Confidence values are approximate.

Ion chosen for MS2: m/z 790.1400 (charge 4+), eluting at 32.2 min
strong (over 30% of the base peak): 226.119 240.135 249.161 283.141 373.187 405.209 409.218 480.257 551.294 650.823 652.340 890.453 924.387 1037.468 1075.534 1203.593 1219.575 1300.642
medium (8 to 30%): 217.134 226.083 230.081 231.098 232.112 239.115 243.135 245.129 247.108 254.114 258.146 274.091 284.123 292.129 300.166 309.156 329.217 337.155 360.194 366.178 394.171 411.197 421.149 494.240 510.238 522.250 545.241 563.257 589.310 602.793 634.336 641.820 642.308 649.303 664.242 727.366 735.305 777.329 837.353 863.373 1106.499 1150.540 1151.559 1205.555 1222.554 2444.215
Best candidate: LSGVQDGHQDISLLYTEPGAGQTHTAASFR selected as M+1 90%
Formula: C136H210N40O47
Explained intensity: 58%
Bonds covered: 11 of 29
Species: Homo sapiens
Observed mass: 3156.531 Da (M+1 peak)
Order not shown by the fragments: L1-G3, V4-D10, S12-E17, G19-A20, G21-Q22, T23-H24, S28-R30
Peaks accounted for: {"y6": 652.340, "y13^2": 650.823, "y8": 890.453, "y5": 551.294, "y13": 1300.642, "int. PGA": 226.119, "y10": 1075.534, "b10": 1037.468, "y12": 1203.593, "b3-H2O": 240.135, "y4": 480.257, "int. PGAG": 283.141, "b12-H2O": 1219.575, "y3": 409.218, "y6-H2O": 634.336, "int. TH": 239.115, "int. THTA": 411.197, "y13-NH3^2": 642.308, "b11": 1150.540, "int. TE": 231.098, "y13-H2O^2": 641.820, "b3": 258.146, "int. HQDI": 494.240, "int. EPG": 284.123, "b10-H2O^2": 510.238}

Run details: Organism(s): Homo sapiens. The sample: material: urinary exosomes. The protein sample was treated with trypsin for digestion. Peptide fragmentation: HCD.